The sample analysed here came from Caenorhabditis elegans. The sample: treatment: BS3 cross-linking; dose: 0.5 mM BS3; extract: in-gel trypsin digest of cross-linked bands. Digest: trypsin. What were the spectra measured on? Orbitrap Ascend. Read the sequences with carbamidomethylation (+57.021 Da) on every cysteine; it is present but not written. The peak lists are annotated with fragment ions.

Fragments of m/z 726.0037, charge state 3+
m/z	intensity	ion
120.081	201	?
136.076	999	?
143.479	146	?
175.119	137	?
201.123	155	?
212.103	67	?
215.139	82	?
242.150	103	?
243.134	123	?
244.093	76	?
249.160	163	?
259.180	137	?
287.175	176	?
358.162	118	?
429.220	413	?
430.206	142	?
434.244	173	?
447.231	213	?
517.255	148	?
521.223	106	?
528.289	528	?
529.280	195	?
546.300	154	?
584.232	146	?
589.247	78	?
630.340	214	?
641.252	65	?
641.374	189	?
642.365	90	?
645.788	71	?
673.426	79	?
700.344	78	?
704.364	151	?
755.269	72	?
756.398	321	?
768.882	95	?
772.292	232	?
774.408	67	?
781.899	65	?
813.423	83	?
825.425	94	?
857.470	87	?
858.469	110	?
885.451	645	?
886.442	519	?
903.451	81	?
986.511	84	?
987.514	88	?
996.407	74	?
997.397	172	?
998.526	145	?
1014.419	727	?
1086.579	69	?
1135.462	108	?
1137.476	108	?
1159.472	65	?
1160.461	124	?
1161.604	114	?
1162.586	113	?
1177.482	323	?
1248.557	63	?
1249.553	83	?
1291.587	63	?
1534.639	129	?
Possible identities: no reliable match
Precursor neutral mass: 2174.989 Da